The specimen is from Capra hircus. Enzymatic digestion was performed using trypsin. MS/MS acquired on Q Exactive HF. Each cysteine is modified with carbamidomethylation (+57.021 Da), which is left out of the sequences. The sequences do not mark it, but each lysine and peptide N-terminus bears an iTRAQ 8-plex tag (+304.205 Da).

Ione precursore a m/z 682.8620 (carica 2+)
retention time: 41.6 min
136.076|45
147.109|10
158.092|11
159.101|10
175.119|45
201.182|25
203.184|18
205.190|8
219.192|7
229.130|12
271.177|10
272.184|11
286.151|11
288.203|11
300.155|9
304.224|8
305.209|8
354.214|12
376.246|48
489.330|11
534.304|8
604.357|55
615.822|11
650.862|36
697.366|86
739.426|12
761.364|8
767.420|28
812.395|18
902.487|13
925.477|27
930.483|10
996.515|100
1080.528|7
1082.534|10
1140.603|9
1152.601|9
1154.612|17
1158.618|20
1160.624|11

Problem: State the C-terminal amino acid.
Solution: Arginine [R].

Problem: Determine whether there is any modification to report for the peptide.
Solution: Yes, it has oxidation on M6.

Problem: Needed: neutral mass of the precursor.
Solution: Subtract 1.00728 from the m/z and multiply the result by 2: 1363.709 Da.

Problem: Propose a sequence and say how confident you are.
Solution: ALDYYM(+15.99)LR (confidence 0.99)

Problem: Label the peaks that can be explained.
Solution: Imm-Y (136.08); y1-NH3 (158.09); y1 (175.12); y2-NH3 (271.18); y2 (288.20); whole tag (305.21); b1 (376.25); b2 (489.33); y4-CH4SO (534.30); b3 (604.36); precursor-CH4SO++ (650.86); y5-CH4SO (697.37); a4 (739.43); y5 (761.36); b4 (767.42); y6-CH4SO (812.40); a5 (902.49); y7-CH4SO (925.48); b5 (930.48)

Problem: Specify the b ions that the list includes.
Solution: b1, b2, b3, b4 and b5.

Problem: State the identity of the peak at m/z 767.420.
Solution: The m/z 767.420 peak is b4, meaning the first 4 residues (ALDY), charge 1+.

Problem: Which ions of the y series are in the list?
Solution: y1, y2 and y5.